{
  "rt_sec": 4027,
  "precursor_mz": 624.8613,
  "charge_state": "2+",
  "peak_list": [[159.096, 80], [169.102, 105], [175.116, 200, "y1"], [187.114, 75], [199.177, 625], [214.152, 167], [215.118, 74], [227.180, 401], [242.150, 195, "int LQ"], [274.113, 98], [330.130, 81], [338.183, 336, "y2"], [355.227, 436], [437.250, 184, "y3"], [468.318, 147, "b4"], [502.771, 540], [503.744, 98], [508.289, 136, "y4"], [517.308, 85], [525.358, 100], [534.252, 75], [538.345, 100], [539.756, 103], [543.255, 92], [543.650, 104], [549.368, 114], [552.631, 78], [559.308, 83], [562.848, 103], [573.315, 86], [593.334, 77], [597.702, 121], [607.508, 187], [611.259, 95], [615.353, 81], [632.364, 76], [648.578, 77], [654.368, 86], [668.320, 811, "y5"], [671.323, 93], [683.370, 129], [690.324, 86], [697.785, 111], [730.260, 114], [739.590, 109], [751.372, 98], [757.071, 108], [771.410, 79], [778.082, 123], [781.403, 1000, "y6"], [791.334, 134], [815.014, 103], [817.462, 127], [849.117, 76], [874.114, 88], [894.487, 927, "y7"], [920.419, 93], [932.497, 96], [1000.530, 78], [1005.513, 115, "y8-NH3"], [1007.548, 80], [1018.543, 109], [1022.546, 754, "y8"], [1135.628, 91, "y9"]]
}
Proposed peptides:
#1 LLQILC[+57.0215]AVYR | 99%
PTMs: carbamidomethylation on C6
Formula: C57H97N15O14S
Intensity explained: 42%
Bonds covered: 9 of 9
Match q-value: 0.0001
From protein: HEAT repeat-containing protein (TGME49_229180, A0A125YUH4)
Residues: 1181-1190
Precursor neutral mass: 1247.708 Da
Residues whose order the peaks leave open: none

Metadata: Organism: Toxoplasma gondii ME49. Experimental condition: extract: streptavidin enrichment of biotinylated proteins, in-gel tryptic digest. The protease here was trypsin.